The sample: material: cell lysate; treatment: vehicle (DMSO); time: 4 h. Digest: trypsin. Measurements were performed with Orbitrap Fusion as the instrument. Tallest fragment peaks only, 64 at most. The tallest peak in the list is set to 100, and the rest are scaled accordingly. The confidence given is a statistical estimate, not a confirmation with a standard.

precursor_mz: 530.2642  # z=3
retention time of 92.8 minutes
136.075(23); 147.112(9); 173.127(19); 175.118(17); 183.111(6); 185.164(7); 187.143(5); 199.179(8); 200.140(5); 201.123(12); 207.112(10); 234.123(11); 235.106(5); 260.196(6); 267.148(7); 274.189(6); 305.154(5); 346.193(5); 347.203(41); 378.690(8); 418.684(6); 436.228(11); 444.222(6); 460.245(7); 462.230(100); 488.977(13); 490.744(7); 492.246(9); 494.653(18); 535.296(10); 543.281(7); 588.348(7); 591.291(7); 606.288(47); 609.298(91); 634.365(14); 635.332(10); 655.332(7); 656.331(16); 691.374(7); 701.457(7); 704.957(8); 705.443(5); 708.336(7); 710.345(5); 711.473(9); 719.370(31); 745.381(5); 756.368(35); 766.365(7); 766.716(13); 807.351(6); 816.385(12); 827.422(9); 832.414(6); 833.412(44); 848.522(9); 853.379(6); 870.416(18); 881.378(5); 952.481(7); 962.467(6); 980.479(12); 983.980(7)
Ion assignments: y1 +R = 175.118, y3 +TA = 347.203, y4 +D = 462.230, y5 +F = 609.298, y5^2 = 305.154, y6 +F = 756.368, y6^2 = 378.690, y7 +N = 870.416, b2 +KA = 200.140, b4 +YE = 492.246, b6 +GG = 606.288, b7 +I = 719.370, b8 +N = 833.412, b9 +F = 980.479, b9^2 = 490.744, y4-H2O = 444.222, y5-H2O = 591.291, y7-NH3 = 853.379, b2-NH3 = 183.111, b8-NH3 = 816.385, b9-H2O = 962.467, a7 = 691.374, a9 = 952.481, int. AY-CO = 207.112, int. AY = 235.106, immonium Y = 136.075
Candidates:
  KAYEGGINFFDTAR	99%
Modifications: none; Molecular formula: C72H105N19O22; Calculated monoisotopic mass: 1587.7682 Da; Precursor error: +1.6 ppm; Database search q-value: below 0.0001